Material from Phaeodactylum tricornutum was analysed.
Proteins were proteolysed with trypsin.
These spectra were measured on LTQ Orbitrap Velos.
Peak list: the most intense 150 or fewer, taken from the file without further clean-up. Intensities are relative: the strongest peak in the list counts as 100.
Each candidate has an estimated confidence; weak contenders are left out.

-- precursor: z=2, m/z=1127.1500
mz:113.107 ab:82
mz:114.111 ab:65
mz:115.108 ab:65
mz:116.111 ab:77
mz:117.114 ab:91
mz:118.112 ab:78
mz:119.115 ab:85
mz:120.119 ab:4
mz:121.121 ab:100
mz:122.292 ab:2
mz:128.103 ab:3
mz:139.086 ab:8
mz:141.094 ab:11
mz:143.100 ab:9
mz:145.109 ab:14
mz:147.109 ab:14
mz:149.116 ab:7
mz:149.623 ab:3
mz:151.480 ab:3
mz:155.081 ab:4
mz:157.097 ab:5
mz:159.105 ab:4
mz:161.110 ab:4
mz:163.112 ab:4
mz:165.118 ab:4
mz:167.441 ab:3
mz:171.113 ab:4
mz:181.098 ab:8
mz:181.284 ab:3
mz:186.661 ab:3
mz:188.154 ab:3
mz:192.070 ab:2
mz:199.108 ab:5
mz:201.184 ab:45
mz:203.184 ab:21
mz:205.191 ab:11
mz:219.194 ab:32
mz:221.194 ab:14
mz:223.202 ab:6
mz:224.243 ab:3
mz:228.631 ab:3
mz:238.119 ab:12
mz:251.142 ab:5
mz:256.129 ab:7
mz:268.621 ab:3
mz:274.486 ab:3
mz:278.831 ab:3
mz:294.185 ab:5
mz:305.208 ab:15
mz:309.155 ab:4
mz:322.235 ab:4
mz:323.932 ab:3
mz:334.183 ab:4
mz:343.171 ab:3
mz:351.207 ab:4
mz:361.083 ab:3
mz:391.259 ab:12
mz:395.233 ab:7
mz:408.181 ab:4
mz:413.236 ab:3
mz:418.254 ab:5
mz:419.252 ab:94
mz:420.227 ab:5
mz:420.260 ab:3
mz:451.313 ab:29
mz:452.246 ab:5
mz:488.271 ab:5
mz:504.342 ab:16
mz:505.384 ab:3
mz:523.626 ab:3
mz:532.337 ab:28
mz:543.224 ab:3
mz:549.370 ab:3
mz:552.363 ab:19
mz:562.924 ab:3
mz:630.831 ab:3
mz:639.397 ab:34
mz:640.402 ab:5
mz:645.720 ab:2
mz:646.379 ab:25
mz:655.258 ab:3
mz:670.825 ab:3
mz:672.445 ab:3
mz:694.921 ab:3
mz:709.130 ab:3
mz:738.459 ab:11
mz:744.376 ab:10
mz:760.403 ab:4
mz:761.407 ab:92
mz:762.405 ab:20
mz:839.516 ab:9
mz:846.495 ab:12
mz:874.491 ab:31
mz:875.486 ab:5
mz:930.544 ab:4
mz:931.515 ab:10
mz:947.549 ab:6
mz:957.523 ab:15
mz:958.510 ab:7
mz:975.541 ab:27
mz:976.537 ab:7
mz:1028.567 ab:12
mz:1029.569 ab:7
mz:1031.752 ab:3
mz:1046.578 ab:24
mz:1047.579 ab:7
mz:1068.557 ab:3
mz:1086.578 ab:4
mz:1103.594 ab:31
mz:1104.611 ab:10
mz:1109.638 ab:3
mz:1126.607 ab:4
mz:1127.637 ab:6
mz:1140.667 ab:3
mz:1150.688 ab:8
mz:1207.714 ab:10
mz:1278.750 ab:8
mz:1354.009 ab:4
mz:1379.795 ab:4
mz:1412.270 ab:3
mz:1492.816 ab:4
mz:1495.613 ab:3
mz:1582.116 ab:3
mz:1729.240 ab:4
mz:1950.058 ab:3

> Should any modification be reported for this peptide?
Yes, the peptide bears an iTRAQ 8-plex tag on the N-terminus and an iTRAQ 8-plex tag on K16.

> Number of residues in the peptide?
16 residues long.

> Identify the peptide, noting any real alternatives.
(itraq8)-NLNDLTAGPTLTVSTK(itraq8) (99%)

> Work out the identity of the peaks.
- 113.11: reporter
- 114.11: reporter
- 115.11: reporter
- 116.11: reporter
- 117.11: reporter
- 118.11: reporter
- 119.12: reporter
- 120.12: reporter
- 121.12: reporter
- 155.08: internal-GP
- 171.11: internal-PT-CO
- 181.10: internal-PT-H2O
- 199.11: internal-PT
- 238.12: internal-GPT-H2O
- 256.13: internal-GPT
- 391.26: a1
- 413.24: internal-PTLT
- 419.25: b1
- 451.31: y1
- 504.34: a2
- 532.34: b2
- 552.36: y2
- 639.40: y3
- 640.40: y3 13C
- 646.38: b3
- 738.46: y4
- 744.38: b4-NH3
- 761.41: b4
- 762.41: b4 13C
- 839.52: y5
- 846.50: a5
- 874.49: b5
- 957.52: b6-H2O
- 958.51: b6-NH3
- 975.54: b6
- 976.54: b6 13C
- 1028.57: b7-H2O
- 1029.57: b7-H2O 13C
- 1046.58: b7
- 1047.58: b7 13C
- 1086.58: b8-NH3
- 1103.59: b8
- 1150.69: y8
- 1207.71: y9
- 1278.75: y10
- 1379.80: y11

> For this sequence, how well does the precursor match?
The m/z should be 1127.1491 in theory, so the error is +0.8 ppm.